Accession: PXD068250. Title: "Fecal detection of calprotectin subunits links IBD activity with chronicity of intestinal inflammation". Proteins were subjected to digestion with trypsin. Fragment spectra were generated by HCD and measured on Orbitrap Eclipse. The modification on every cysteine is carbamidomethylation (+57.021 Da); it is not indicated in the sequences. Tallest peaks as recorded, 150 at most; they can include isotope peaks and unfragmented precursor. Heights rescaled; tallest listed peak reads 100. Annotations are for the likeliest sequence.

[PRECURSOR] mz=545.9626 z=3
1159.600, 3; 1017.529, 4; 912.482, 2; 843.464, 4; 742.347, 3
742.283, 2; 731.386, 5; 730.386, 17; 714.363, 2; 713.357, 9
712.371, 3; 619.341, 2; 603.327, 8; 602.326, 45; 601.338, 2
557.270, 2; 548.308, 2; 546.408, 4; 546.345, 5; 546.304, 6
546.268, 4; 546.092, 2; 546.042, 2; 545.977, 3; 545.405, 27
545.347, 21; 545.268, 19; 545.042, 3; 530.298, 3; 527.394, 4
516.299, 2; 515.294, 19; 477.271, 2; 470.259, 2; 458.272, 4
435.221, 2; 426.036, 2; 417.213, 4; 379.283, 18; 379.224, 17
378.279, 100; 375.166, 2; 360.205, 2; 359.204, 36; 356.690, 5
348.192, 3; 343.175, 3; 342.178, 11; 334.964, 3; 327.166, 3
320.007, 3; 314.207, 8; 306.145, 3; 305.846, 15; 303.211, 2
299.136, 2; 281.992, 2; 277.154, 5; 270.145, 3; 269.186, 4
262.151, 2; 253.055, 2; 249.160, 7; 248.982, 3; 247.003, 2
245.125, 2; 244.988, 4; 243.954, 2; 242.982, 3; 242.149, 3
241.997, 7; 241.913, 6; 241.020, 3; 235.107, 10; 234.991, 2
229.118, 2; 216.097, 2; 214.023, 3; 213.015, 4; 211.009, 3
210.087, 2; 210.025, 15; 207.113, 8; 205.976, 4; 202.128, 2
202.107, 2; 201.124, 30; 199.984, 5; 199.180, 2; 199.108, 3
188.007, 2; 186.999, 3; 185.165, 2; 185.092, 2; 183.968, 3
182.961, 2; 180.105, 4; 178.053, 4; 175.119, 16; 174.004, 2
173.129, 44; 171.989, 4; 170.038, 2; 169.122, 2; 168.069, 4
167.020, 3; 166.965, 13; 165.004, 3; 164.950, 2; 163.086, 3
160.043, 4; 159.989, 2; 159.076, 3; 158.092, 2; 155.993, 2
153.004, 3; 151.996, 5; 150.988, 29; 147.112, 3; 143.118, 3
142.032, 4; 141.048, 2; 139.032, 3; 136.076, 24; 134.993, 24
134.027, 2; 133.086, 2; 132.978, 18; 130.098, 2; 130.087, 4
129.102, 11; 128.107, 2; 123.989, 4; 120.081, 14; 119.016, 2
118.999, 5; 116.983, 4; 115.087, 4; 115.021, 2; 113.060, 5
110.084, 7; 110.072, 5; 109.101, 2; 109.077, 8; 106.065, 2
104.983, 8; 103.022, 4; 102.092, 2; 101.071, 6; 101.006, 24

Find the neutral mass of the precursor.
Take the m/z, subtract 1.00728, multiply what remains by 3, and you get 1634.866 Da.

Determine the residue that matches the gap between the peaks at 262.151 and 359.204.
Difference 97.053, in line with proline (P) (residue mass 97.053).

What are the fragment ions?
ion	m/z
immonium Q	101.071
immonium Y	136.076
y1-NH3	158.092
a2	173.129
y1	175.119
y3²⁺	180.105
b2	201.124
b2 13C	202.128
y2-NH3	245.125
y2	262.151
int(YAA)	306.145
b3	314.207
y3-NH3	342.178
int(IYA)	348.192
y7-H2O²⁺	356.690
y3	359.204
y3 13C	360.205
y4	458.272
b4	477.271
y5	515.294
y5 13C	516.299
b5-H2O	530.298
b5	548.308
b6-H2O	601.338
y6	602.326
y6 13C	603.327
b6	619.341
y7-H2O	712.371
y7-NH3	713.357
y7-NH3 13C	714.363
y7	730.386
y7 13C	731.386
y8	843.464
y9-H2O	912.482
y10	1017.529
y12	1159.600

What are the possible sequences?
SLIYAASSLQSGVPSR 99%